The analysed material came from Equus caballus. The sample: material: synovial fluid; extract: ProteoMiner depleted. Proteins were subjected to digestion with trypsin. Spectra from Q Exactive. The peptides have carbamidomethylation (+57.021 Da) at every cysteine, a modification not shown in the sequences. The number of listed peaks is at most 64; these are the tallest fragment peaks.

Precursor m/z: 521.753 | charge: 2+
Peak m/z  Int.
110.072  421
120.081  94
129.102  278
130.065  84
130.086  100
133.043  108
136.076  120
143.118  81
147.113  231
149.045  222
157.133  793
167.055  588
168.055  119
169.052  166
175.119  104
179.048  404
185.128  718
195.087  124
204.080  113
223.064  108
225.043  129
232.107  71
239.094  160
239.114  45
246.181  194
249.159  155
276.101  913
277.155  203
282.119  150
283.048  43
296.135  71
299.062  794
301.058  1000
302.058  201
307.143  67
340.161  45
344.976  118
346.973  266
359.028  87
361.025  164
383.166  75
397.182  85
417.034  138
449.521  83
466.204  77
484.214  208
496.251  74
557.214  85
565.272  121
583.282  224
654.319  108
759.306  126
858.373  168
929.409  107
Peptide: LAVTTHGSPC
Estimated probability: 99%
Could also be: n/a
Intensity explained: 37%; From protein: Prothrombin (F2, F7BFJ1); Protein's organism: Equus caballus; Precursor neutral mass: 1041.491 Da; Residues the ladder does not order: H6-S8
Identified fragments:
276.101 y2
157.133 a2
185.128 b2
110.072 H immonium
179.048 y1
858.373 y8
282.119 int HGS
759.306 y7
133.043 C(cam) immonium
929.409 y9
397.182 int TTHG
557.214 y5
383.166 int THGS
296.135 int THG
340.161 int TTH